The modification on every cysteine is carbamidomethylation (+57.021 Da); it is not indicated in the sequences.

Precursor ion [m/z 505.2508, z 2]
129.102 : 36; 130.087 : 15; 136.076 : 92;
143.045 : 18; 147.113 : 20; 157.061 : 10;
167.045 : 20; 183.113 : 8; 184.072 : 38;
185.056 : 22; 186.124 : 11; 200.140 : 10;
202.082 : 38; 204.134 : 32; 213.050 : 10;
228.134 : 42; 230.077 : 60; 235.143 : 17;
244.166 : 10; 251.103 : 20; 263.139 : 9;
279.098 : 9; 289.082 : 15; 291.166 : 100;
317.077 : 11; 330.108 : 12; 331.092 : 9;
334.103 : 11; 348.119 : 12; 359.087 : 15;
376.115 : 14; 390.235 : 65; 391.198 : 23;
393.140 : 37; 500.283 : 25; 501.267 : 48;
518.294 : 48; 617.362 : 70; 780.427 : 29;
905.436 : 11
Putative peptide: NDYVQVSGK
Posterior probability: 99%
Modifications: none | Theoretical neutral mass: 1008.4876 Da | Precursor mass error: -0.6 ppm | Cleavages seen: 7 of 8 | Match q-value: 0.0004 | Observed mass: 1008.487 Da | Order taken from the database: N1-D2
Peaks accounted for: 147.113 y1; 204.134 y2; 291.166 y3; 390.235 y4; 518.294 y5; 617.362 y6; 780.427 y7; 230.077 b2; 393.140 b3; 129.102 y1-H2O; 130.087 y1-NH3; 186.124 y2-H2O; 500.283 y5-H2O; 501.267 y5-NH3; 213.050 b2-NH3; 376.115 b3-NH3; 202.082 a2; 200.140 internal VQ-CO; 228.134 internal VQ; 235.143 internal YV-CO; 251.103 internal DY-CO; 263.139 internal YV; 279.098 internal DY; 391.198 internal YVQ; 136.076 immonium Y

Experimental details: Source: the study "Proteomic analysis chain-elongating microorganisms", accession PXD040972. Sample conditions: organism: Clostridium kluyveri-dominated enrichment culture; material: cell pellet; medium: mineral medium. Proteolysis: trypsin. Data were collected with HCD fragmentation on Q Exactive.